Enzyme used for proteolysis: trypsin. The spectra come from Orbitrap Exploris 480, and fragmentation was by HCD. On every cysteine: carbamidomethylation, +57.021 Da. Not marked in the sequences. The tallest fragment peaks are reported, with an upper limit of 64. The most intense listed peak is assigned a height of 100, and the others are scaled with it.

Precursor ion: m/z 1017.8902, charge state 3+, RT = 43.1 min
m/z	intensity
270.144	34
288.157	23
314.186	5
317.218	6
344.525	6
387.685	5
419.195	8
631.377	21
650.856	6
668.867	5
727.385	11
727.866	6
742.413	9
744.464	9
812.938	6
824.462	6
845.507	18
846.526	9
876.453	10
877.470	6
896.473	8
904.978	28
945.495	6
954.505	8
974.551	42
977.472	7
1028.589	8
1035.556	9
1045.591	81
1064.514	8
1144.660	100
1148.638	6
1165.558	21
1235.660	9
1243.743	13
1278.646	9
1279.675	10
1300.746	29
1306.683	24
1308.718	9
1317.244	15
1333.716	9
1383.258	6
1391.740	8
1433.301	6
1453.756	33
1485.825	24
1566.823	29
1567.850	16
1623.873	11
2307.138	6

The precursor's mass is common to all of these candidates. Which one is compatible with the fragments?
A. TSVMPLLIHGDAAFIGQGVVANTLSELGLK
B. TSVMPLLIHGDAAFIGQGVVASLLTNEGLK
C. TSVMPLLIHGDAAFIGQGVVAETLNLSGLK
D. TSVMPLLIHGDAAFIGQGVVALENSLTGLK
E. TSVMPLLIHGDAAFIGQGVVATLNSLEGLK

C fits best. How many b and y ions does each candidate match? 20 for A, 20 for B, 23 for C, 20 for D and 20 for E.

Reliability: confident
Marked peaks: y3 at 317.218 | y6 at 631.377 | y7 at 744.464 | y8 at 845.507 | y9 at 974.551 | y10 at 1045.591 | y11 at 1144.660 | y12 at 1243.743 | y13 at 1300.746 | y15 at 1485.825 | y26^2+ at 1317.244 | b3 at 288.157 | b4 at 419.195 | b7 at 742.413 | b12 at 1235.660 | b13 at 1306.683 | b14 at 1453.756 | b14^2+ at 727.385 | b15 at 1566.823 | b16 at 1623.873 | b17^2+ at 876.453 | b18^2+ at 904.978 | b19^2+ at 954.505 | y26-NH3^2+ at 1308.718 | b3-H2O at 270.144 | b18-NH3^2+ at 896.473 | b19-H2O^2+ at 945.495